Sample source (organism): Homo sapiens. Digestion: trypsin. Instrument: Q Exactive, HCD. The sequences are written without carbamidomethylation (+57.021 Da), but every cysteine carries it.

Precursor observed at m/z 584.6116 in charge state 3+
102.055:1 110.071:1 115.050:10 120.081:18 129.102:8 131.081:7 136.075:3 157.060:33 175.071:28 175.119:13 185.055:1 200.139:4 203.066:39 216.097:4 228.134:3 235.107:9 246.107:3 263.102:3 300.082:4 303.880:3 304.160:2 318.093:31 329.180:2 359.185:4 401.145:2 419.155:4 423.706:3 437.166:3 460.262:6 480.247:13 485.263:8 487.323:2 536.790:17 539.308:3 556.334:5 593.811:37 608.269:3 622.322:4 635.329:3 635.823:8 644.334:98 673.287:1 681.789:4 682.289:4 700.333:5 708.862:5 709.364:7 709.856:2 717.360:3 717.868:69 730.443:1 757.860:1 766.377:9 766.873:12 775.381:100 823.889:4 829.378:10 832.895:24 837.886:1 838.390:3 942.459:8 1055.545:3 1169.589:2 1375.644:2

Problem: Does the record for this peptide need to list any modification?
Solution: None.

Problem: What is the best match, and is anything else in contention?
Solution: {"SDDFTNLLEQERER": "confident"}

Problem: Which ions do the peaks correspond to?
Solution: 175.12 y(1) | 304.16 y(2) | 460.26 y(3) | 717.36 y(5) | 359.19 y(5)(2+) | 423.71 y(6)(2+) | 480.25 y(7)(2+) | 536.79 y(8)(2+) | 593.81 y(9)(2+) | 644.33 y(10)(2+) | 717.87 y(11)(2+) | 775.38 y(12)(2+) | 832.90 y(13)(2+) | 203.07 b(2) | 318.09 b(3) | 700.33 y(5)-17 | 829.38 y(6)-17 | 942.46 y(7)-17 | 1055.55 y(8)-17 | 1169.59 y(9)-17 | 635.33 y(10)-18(2+) | 635.82 y(10)-17(2+) | 708.86 y(11)-18(2+) | 766.38 y(12)-18(2+) | 766.87 y(12)-17(2+) | 823.89 y(13)-18(2+) | 185.06 b(2)-18 | 300.08 b(3)-18 | 175.07 a(2) | 200.14 NL-28 internal | 216.10 TN internal | 228.13 NL internal | 235.11 DF-28 internal | 263.10 DF internal | 329.18 TNL internal | 102.06 E immonium | 120.08 F immonium | 709.36 y(11)-18(2+) 13C

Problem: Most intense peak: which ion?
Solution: m/z 775.381 is labelled y(12)(2+), which refers to the last 12 residues (DFTNLLEQERER), charge 2+.

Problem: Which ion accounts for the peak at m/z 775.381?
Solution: The annotation at m/z 775.381 is y(12)(2+), which stands for the last 12 residues (DFTNLLEQERER), charge 2+.